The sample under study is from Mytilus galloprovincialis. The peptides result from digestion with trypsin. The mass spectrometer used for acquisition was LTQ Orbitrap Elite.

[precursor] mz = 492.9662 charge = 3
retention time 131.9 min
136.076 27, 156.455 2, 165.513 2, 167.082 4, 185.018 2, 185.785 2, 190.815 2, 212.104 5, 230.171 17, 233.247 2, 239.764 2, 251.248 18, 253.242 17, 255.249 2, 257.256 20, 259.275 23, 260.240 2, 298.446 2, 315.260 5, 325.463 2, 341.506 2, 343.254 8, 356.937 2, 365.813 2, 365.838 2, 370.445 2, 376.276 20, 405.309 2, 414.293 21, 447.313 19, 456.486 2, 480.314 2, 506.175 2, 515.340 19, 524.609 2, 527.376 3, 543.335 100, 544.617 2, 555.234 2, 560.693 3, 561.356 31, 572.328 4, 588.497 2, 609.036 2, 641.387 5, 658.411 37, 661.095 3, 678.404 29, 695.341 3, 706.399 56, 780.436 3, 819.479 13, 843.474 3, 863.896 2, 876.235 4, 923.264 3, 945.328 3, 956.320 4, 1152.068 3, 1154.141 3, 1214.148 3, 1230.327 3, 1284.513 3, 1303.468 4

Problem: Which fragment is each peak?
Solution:
- y1 +K[TMT6plex], 376.276
- y2 +A, 447.313
- y3 +N, 561.356
- y4 +P, 658.411
- b1 +[TMT6plex]-L, 343.254
- b2 +A, 414.293
- b3 +E, 543.335
- b4 +Y, 706.399
- b5 +L, 819.479
- y4-17, 641.387
- a1, 315.260
- a3, 515.340
- a4, 678.404
- internal-PN, 212.104
- immonium Y, 136.076
- whole tag, 230.171

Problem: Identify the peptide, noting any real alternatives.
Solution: [TMT6plex]-LAEYLPNAK[TMT6plex] (prob. 99%)